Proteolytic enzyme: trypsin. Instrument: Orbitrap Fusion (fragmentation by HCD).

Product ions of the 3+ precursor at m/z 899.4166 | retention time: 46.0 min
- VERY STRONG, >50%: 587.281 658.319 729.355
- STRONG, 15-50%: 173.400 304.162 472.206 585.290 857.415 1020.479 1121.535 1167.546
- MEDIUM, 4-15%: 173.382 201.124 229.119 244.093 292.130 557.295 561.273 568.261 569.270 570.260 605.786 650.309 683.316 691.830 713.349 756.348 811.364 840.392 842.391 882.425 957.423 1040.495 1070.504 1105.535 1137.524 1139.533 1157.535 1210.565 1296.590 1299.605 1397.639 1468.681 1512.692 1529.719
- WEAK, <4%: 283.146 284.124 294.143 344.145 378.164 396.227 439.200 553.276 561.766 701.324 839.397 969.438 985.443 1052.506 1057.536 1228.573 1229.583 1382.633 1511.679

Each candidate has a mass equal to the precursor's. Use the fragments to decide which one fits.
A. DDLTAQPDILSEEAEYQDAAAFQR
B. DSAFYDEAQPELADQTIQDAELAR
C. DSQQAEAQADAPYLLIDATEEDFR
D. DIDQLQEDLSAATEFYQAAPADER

Best fit: D
b and y ions with a match: 2 for A, 0 for B, 0 for C and 22 for D.

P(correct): 0.99
Peak assignments: 201.124: a2, 229.119: b2, 244.093: int DQ, 284.124: int PAD, 292.130: int YQ, 294.143: y5 2+, 304.162: y2, 344.145: b3, 439.200: int FYQ, 472.206: b4, 557.295: a5, 568.261: b5-NH3, 569.270: y5-H2O, 570.260: y5-NH3, 585.290: b5, 587.281: y5, 658.319: y6, 713.349: b6, 729.355: y7, 839.397: y8-H2O, 840.392: y8-NH3, 842.391: b7, 857.415: y8, 957.423: b8, 1020.479: y9, 1070.504: b9, 1139.533: b10-H2O, 1157.535: b10, 1167.546: y10, 1210.565: b11-H2O, 1228.573: b11, 1229.583: b11 isotope, 1296.590: y11, 1299.605: b12, 1397.639: y12, 1468.681: y13, 1511.679: b14-H2O, 1512.692: b14-H2O isotope